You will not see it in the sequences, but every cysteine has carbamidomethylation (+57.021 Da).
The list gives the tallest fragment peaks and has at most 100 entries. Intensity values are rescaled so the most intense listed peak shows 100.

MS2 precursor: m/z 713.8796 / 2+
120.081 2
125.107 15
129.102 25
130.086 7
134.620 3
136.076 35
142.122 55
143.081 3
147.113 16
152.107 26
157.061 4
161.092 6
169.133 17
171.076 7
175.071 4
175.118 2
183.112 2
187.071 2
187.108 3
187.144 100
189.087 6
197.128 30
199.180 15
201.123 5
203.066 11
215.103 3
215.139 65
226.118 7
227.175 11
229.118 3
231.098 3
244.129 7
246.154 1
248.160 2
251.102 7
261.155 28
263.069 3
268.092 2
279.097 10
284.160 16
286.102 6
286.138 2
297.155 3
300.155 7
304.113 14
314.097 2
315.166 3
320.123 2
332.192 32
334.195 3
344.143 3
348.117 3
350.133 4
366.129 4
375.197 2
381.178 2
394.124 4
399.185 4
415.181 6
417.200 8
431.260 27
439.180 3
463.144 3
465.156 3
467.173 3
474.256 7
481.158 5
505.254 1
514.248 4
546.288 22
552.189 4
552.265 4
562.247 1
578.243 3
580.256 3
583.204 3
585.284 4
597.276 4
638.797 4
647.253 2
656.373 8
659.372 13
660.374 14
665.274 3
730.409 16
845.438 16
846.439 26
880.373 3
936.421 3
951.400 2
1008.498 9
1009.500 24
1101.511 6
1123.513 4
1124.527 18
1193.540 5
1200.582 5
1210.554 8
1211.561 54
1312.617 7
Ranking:
1. LIVSDDQPAIEAR (90%)
Modifications: none
Theoretical neutral mass: 1425.7464 Da
Bond coverage: 6 of 12
Neutral mass: 1425.745 Da
Marked peaks:
y1+ 175.118
a2+ 199.180
b2+ 227.175
y2+ 246.154
y3+ 375.197
y6+ 656.373
y10+ 1101.511
y11+ 1200.582
Likely co-fragmented peptide: LTSDYDALDVANK, charge 2, m/z 712.85; its peaks: y1+ 147.113, b2+ 215.139, y2+ 261.155, y3+ 332.192, y4+ 431.260, y5+ 546.288, b5+ 580.256, y6+ 659.372, y7+ 730.409, y8+ 845.438, y9+ 1008.498, y11+ 1210.554

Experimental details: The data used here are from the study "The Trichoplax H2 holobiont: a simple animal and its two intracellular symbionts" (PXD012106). This one is from Trichoplax sp. H2. Sample conditions: material: whole animals. Enzyme used for proteolysis: trypsin. The measurements used Q Exactive as the mass spectrometer and HCD for fragmentation.